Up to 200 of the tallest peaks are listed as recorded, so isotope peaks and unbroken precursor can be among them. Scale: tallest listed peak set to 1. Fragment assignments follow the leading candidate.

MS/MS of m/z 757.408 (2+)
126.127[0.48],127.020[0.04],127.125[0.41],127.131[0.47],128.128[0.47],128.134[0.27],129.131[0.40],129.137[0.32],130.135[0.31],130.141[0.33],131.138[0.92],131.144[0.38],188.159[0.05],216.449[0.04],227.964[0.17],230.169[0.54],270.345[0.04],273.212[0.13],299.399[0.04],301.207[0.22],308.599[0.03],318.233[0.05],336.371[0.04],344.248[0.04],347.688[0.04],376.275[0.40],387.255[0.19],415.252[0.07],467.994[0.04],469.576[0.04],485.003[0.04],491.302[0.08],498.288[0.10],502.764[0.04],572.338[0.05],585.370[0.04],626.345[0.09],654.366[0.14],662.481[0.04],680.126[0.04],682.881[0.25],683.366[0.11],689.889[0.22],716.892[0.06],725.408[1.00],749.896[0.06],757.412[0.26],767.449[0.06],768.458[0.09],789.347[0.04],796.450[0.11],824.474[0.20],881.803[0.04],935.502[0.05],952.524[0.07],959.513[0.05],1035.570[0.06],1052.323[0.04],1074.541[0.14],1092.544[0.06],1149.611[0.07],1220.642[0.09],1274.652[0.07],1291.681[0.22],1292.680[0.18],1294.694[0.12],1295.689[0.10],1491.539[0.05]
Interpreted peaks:
ion	m/z
y1 +K[+229.1629]	376.275
y2 +D	491.302
y3 +Y	654.366
y4 +L	767.449
y5 +G	824.474
y6 +Q	952.524
b1 +[+229.1629]-A	301.207
b2 +N	415.252
y6-17	935.502
y7-64	1035.570
y8-64	1149.611
b3-64	498.288
b4-64	626.345
b5-64	683.366
b6-64	796.450
b7-64	959.513
b8-64	1074.541
a1	273.212
a2	387.255
precursor-64^2+	725.408
precursor^2+	757.412
cleaved tag	230.169
tag reporter	126.127
tag reporter	127.125
tag reporter	127.131
tag reporter	128.128
tag reporter	128.134
tag reporter	129.131
tag reporter	129.137
tag reporter	130.135
tag reporter	130.141
tag reporter	131.138
tag reporter	131.144
Sequence: [+229.1629]-ANM[+15.9949]QGLYDK[+229.1629]
How sure: 99%
Molecular formula: C60[13C]8H110N14[15N]2O20S | Calculated monoisotopic mass: 1512.8012 Da | Explained intensity: 77% | Backbone bonds with an ion: 8 of 8 | Protein's organism: Drosophila melanogaster | Measured neutral mass: 1512.801 Da | Residues the ladder does not order: none

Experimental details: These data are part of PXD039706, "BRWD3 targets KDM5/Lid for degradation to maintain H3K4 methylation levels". Species sampled: Drosophila melanogaster. The sample: material: embryos; time: 18-24 h after egg laying; extract: anti-HA immunoprecipitation; mixed conditions: BRWD3-HA IP and Oregon-R control IP, 3 replicates each. The sample was digested using trypsin. Acquisition: HCD on Orbitrap Fusion.